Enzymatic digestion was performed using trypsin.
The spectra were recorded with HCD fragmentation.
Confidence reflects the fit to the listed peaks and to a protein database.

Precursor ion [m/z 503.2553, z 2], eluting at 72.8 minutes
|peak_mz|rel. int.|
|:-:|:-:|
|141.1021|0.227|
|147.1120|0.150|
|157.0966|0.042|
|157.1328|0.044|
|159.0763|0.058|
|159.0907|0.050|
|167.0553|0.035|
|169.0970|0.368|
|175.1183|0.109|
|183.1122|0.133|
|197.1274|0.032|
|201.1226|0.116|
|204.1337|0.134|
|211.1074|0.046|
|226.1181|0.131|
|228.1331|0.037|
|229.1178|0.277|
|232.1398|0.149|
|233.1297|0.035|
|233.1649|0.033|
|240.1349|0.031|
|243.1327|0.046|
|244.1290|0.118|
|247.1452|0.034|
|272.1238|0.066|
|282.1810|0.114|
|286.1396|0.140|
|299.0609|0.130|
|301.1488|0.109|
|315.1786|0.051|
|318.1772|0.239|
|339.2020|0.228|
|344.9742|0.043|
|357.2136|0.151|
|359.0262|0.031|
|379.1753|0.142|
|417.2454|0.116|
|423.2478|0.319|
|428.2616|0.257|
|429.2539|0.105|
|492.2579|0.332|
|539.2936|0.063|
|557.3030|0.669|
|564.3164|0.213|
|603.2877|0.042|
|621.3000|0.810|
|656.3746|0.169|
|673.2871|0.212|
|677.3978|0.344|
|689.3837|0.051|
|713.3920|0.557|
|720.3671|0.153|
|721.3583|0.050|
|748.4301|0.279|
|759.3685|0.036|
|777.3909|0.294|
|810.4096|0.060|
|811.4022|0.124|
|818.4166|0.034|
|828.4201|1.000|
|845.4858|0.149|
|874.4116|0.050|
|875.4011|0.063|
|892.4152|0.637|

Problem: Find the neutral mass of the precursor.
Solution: In daltons, 1004.496, from (m/z − 1.00728) × 2.

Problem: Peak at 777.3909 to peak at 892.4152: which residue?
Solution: Taking the difference yields 115.0243, in agreement with asparagine (N) with deamidation, residue mass 115.0269.

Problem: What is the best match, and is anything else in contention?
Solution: LN[+0.9840]GVELM[+15.9949]GR
Estimated probability: 0.99

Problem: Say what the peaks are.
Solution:
mz,ion
175.1183,y1
201.1226,a2
211.1074,b2-H2O
229.1178,b2
232.1398,y2
272.1238,internal N[+0.9840]GV
286.1396,b3
315.1786,y3-CH4SO
379.1753,y3
428.2616,y4-CH4SO
492.2579,y4
557.3030,y5-CH4SO
603.2877,y5-H2O
621.3000,y5
656.3746,y6-CH4SO
713.3920,y7-CH4SO
720.3671,y6
777.3909,y7
828.4201,y8-CH4SO
874.4116,y8-H2O
892.4152,y8